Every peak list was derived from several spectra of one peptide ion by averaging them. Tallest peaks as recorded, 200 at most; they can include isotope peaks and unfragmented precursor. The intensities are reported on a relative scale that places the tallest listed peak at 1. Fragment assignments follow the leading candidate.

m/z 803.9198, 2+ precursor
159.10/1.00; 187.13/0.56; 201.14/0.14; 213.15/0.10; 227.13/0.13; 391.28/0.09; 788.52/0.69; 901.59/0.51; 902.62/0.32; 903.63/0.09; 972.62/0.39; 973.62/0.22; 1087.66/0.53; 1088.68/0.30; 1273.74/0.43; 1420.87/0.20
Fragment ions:
788.52 → y7
901.59 → y8
972.62 → y9
1087.66 → y10
1273.74 → y12
1420.87 → y13
187.13 → b2
391.28 → b4
159.10 → a2
902.62 → y8 13C
973.62 → y9 13C
1088.68 → y10 13C
Ranked matches:
1. SVFGEDALVNISVEK: very high
Modifications: none | Chemical formula: C71H115N17O25 | Theoretical neutral mass: 1605.8250 Da

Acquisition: The sample was taken from Zea mays. Acquired with HCD fragmentation. The fragment scans are low resolution (about ±0.5 m/z).